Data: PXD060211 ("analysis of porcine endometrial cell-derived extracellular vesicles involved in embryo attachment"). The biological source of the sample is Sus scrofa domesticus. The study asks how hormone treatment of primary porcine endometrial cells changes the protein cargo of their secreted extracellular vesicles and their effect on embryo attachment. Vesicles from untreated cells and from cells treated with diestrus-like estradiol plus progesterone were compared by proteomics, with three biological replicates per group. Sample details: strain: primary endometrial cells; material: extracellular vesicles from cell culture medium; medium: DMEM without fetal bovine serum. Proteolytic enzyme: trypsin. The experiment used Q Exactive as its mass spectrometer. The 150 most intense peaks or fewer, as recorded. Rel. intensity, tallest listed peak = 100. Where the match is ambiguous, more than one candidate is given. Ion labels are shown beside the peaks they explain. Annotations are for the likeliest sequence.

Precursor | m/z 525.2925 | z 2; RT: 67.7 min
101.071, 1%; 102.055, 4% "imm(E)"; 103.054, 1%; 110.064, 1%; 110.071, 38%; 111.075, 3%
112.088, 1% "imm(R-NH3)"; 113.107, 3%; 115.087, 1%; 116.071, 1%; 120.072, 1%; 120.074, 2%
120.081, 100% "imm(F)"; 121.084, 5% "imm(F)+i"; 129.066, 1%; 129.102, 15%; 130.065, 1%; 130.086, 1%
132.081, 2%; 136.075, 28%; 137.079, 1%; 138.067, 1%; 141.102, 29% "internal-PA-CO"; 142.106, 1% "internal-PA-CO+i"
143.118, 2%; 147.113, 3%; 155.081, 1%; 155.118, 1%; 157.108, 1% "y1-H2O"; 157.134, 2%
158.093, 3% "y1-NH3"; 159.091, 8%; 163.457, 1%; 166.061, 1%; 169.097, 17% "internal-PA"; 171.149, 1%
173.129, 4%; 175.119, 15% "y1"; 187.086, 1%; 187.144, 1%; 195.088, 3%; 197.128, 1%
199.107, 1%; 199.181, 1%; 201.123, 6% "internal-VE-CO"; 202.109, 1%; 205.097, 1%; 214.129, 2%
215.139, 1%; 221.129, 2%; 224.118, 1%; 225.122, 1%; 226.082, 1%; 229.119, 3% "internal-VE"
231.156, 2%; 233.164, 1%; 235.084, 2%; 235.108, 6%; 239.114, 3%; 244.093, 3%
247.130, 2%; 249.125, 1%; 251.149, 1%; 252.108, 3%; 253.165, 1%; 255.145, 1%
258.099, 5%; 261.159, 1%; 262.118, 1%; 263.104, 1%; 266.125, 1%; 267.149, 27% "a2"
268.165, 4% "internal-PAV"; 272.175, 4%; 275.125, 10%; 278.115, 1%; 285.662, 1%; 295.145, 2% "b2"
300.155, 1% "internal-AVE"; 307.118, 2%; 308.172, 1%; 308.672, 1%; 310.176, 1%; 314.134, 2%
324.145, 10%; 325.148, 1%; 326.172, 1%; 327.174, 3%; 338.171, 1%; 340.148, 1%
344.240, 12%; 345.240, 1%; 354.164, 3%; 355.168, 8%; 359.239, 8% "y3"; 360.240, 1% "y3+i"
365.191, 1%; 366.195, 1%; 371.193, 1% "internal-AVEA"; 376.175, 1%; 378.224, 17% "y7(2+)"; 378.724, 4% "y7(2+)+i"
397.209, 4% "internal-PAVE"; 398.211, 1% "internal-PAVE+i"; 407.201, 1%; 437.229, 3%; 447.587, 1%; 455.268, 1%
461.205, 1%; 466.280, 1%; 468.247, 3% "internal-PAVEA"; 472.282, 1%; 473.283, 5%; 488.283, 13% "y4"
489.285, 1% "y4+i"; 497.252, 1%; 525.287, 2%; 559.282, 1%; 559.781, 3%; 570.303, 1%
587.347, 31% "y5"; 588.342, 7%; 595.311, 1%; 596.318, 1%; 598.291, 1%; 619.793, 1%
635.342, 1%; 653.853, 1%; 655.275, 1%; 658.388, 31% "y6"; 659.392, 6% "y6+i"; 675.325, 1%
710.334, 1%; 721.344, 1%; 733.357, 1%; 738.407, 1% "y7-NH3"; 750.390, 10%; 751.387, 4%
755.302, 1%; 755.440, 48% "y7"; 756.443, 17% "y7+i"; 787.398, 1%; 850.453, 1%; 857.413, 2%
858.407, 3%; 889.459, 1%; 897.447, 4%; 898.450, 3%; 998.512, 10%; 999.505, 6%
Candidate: FFPAVEALR [very strong, 99%]
Mods: none; Calculated mass: 1048.5706 Da; Share of listed intensity explained: 55%; Stretches of unproven order: A7-L8